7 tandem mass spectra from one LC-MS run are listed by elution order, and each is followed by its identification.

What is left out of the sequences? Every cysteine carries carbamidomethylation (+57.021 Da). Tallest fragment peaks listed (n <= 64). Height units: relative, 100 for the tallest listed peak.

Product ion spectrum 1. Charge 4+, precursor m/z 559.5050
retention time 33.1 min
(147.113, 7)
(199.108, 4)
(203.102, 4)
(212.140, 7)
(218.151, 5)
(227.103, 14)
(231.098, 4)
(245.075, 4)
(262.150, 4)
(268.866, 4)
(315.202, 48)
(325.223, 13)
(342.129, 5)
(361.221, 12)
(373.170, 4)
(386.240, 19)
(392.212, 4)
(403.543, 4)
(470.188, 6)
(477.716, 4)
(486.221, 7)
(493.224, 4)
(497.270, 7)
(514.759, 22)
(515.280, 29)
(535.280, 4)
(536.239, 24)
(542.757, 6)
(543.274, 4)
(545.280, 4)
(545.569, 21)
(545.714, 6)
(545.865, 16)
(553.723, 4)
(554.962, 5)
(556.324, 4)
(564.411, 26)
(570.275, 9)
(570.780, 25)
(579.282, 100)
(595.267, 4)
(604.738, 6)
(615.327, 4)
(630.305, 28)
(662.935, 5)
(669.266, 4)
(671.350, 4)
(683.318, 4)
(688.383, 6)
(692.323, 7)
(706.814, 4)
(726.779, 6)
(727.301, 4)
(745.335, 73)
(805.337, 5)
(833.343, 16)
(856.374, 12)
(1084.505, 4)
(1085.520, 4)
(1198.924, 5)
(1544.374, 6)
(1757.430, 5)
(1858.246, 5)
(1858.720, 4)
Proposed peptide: (+43.01)-M(+15.99)KLPEHPEGGEPEDDEAPAK [0.90]
Peak assignments: 147.113 y1 | 218.151 y2 | 315.202 y3 | 342.129 internal PED | 373.170 y7^2+ | 386.240 y4 | 470.188 internal PEGGE | 477.716 y9-17^2+ | 486.221 y9^2+ | 497.270 y5-18 | 515.280 y5 | 630.305 y6 | 745.335 y7 | 856.374 y8-18

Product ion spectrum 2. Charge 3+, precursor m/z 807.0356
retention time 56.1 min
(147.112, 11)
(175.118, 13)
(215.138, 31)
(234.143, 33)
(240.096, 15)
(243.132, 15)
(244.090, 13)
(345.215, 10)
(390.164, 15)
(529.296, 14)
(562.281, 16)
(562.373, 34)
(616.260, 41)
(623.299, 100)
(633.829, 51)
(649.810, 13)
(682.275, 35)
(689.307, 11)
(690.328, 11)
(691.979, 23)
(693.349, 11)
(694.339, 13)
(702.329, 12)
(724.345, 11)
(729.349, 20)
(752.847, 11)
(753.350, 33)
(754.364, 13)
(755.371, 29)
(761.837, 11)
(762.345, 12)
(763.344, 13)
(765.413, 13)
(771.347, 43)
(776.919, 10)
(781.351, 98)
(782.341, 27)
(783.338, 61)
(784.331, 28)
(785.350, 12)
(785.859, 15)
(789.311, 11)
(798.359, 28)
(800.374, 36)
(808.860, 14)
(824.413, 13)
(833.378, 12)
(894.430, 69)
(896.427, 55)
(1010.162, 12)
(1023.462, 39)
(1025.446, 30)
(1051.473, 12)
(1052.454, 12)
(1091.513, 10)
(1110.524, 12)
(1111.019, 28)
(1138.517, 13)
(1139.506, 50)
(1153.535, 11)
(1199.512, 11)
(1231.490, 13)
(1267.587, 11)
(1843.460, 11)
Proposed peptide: NETHAEVLEQQNELCPYESK at M+1 [0.90]
Peak assignments: 147.112 y1 | 215.138 internal LE-28 | 234.143 y2 | 243.132 internal LE | 244.090 b2 | 390.164 internal PYE | 623.299 y5 | 682.275 b6 | 689.307 y11-18^2+ | 752.847 b13-18^2+ | 753.350 a7 | 761.837 b13^2+ | 762.345 b13^2+ 13C | 763.344 b7-18 | 781.351 b7 | 783.338 y6 | 894.430 b8 | 896.427 y7 | 1023.462 b9 | 1025.446 y8 | 1139.506 y9 | 1267.587 y10

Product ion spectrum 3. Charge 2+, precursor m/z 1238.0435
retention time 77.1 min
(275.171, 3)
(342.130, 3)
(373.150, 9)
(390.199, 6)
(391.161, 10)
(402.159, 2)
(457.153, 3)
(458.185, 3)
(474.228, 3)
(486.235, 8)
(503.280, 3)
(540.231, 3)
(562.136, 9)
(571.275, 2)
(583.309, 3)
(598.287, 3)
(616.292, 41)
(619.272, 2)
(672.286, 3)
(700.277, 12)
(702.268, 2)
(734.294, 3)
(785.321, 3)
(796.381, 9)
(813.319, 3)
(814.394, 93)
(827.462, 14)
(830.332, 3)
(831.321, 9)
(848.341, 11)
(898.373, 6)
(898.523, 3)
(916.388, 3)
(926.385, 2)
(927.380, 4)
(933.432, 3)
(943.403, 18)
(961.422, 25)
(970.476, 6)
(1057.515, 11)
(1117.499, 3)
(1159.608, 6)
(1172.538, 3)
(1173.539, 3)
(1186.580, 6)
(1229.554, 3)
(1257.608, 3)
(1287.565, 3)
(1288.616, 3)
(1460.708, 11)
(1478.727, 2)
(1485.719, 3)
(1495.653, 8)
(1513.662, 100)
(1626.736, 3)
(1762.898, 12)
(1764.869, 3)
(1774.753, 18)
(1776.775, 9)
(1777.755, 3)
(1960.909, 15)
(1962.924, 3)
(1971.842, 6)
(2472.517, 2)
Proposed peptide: EFNLDDNIPEDDSGVPTPEDAGK at M+1 [0.90]
Peak assignments: 275.171 y3 | 342.130 internal PED | 373.150 b3-18 | 390.199 y4 | 391.161 b3 | 457.153 internal PEDD | 458.185 internal NLDD | 486.235 b4-18 | 540.231 internal PTPED | 598.287 y6-18 | 616.292 y6 | 619.272 b5 | 734.294 b6 | 796.381 y8-18 | 814.394 y8 | 830.332 b7-18 | 831.321 b7-17 | 848.341 b7 | 933.432 a8 | 943.403 b8-18 | 961.422 b8 | 970.476 y10 | 1057.515 y11 | 1172.538 y12 | 1173.539 y12 13C | 1287.565 y13 | 1495.653 y15-18 | 1513.662 y15 | 1626.736 y16

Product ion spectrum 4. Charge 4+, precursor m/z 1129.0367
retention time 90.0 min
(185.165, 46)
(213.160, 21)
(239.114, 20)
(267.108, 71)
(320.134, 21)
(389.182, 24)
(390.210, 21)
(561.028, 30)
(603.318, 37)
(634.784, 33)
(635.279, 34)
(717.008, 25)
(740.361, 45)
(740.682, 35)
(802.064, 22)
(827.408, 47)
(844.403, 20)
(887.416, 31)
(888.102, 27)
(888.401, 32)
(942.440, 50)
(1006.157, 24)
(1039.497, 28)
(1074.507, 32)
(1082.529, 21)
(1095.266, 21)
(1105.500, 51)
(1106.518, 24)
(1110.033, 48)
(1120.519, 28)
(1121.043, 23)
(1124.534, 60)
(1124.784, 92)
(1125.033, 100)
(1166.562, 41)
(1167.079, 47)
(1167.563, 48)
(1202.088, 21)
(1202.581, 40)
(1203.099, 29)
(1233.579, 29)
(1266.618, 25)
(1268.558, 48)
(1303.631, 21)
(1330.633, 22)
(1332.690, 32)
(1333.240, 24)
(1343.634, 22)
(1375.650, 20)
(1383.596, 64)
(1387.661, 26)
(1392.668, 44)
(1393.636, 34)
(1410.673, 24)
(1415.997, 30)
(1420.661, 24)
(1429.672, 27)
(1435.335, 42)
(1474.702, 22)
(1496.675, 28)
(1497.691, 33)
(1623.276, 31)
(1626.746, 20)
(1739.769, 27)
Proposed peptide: HEAFESDLAAHQDRVEQIAAIAQELNELDYYDSHNVNTR at M+1 [0.85]
Peak assignments: 239.114 a2 | 267.108 b2 | 320.134 b3-18 | 390.210 y3 | 603.318 y5 | 634.784 y10^2+ | 740.361 b20^3+ | 827.408 y7 | 844.403 b23^3+ | 887.416 b24^3+ | 942.440 y8 | 1006.157 b27^3+ | 1074.507 b19^2+ | 1105.500 y9 | 1110.033 b20^2+ | 1124.534 parent-17^4+ | 1124.784 parent-17^4+ 13C | 1125.033 parent-17^4+ 13C2 | 1166.562 b21^2+ | 1202.088 b22^2+ | 1202.581 b22^2+ 13C | 1266.618 y22-17^2+ | 1268.558 y10 | 1330.633 b24^2+ | 1383.596 y11 | 1415.997 y37^3+ | 1496.675 y12 | 1739.769 y14

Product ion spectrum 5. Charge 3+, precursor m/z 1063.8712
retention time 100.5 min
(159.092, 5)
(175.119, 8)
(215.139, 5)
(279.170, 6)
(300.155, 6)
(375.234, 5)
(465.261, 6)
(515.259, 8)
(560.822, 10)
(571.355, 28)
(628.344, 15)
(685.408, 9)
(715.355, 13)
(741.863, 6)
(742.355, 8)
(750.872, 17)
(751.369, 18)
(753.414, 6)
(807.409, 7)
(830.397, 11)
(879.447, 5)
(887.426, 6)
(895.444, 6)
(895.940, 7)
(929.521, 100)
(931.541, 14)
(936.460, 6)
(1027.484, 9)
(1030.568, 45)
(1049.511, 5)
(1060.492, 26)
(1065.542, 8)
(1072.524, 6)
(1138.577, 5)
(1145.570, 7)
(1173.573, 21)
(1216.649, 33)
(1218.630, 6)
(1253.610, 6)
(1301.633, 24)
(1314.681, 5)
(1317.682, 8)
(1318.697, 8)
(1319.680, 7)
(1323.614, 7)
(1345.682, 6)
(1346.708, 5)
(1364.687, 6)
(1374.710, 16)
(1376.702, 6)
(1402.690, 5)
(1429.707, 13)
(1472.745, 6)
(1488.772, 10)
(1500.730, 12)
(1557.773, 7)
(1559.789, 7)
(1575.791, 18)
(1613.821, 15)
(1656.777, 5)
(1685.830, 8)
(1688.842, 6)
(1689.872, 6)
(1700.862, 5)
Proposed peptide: DRSGVISDTELQQALSNGTWTPFNPVTVR at M+1 [0.90]
Peak assignments: 159.092 W immonium | 175.119 y1 | 375.234 y3 | 465.261 y8^2+ | 515.259 b5 | 571.355 y5 | 628.344 b6 | 685.408 y6 | 715.355 b13^2+ | 741.863 b14-18^2+ | 742.355 b14-17^2+ | 750.872 b14^2+ | 751.369 b14^2+ 13C | 807.409 b15^2+ | 830.397 b8 | 929.521 y8 | 936.460 b18^2+ | 1030.568 y9 | 1060.492 b10 | 1173.573 b11 | 1216.649 y10 | 1301.633 b12 | 1317.682 y11 | 1374.710 y12 | 1429.707 b13 | 1488.772 y13 | 1500.730 b14 | 1557.773 y14-18 | 1575.791 y14 | 1613.821 b15 | 1700.862 b16

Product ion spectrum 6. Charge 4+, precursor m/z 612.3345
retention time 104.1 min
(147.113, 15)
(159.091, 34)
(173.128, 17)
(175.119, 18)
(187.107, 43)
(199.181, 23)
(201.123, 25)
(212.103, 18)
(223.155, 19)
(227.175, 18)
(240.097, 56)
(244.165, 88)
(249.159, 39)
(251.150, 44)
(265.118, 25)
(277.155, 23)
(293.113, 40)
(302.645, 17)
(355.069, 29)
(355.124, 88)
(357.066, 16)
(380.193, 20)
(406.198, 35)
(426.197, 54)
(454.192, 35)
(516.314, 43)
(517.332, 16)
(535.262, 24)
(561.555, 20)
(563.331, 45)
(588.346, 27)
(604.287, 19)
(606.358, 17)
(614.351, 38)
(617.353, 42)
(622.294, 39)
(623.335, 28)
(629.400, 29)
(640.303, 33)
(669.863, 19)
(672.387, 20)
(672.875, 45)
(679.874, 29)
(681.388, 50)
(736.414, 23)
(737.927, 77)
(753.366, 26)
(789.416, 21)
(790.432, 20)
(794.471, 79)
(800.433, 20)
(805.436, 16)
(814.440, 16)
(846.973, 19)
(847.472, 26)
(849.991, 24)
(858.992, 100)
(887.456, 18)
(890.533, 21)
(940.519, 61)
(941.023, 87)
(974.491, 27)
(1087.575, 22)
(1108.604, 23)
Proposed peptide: (-17.03)-QQDVIYELIQTELHHVRTLK [0.99]
Peak assignments: 147.113 y1 | 212.103 a2 | 240.097 b2 | 355.124 b3 | 380.193 internal ELH | 406.198 internal IYE | 426.197 a4 | 454.192 b4 | 617.353 y10^2+ | 672.387 y11-18^2+ | 672.875 y11-17^2+ | 681.388 y11^2+ | 736.414 y18^3+ | 737.927 y12^2+ | 794.471 y13^2+ | 849.991 y14-18^2+ | 858.992 y14^2+ | 890.533 y7 | 940.519 y15^2+ | 941.023 y15^2+ 13C
Looks chimeric with: HLSQSSLLLEHLLSSWEQIPK (4+, m/z 612.08): 244.165 y2 | 251.150 b2 | 614.351 y5 | 640.303 b6 | 800.433 y6 | 887.456 y7 | 974.491 y8 | 1087.575 y9 | 1108.604 b10

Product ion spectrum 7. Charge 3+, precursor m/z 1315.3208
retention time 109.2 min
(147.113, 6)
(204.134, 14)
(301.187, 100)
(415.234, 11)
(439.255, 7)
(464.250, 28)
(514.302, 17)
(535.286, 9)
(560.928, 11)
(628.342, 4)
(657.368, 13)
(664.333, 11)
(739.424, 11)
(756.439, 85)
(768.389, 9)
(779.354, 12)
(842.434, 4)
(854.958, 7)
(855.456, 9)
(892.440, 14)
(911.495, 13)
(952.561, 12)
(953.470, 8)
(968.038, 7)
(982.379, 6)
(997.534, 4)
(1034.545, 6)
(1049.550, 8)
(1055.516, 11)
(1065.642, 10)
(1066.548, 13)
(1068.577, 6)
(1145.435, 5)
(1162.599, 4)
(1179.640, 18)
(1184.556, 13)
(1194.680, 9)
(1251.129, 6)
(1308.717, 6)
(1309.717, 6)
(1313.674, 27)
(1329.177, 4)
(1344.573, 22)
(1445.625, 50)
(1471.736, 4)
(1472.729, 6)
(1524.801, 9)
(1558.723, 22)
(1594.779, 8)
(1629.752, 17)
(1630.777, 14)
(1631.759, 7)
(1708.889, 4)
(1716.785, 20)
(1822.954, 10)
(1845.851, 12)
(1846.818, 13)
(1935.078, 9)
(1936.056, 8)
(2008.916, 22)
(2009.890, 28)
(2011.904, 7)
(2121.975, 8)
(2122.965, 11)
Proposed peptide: KNPFGLVPVLENSQGQLIYESAITCEYLDEAYPGK at M+1 [0.90]
Peak assignments: 147.113 y1 | 204.134 y2 | 301.187 y3 | 415.234 internal PFGL | 439.255 internal PVLE | 464.250 y4 | 514.302 internal PFGLV | 535.286 y5 | 657.368 b6 | 664.333 y6 | 739.424 b7-17 | 756.439 b7 | 779.354 y7 | 854.958 b16^2+ | 855.456 b16^2+ 13C | 892.440 y8 | 911.495 b17^2+ | 952.561 b9 | 968.038 b18^2+ | 1049.550 b19^2+ | 1055.516 y9 | 1065.642 b10 | 1184.556 y10 | 1194.680 b11 | 1308.717 b12 | 1309.717 b12 13C | 1344.573 y11 | 1445.625 y12 | 1558.723 y13 | 1629.752 y14 | 1708.889 b16 | 1716.785 y15 | 1845.851 y16 | 1935.078 b18 | 2008.916 y17 | 2121.975 y18 | 2122.965 y18 13C

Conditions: Sample organism: Homo sapiens. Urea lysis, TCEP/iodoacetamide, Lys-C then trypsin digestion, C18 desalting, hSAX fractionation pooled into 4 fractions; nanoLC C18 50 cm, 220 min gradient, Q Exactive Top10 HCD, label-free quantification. The digest was prepared with trypsin. The fragmentation method was HCD.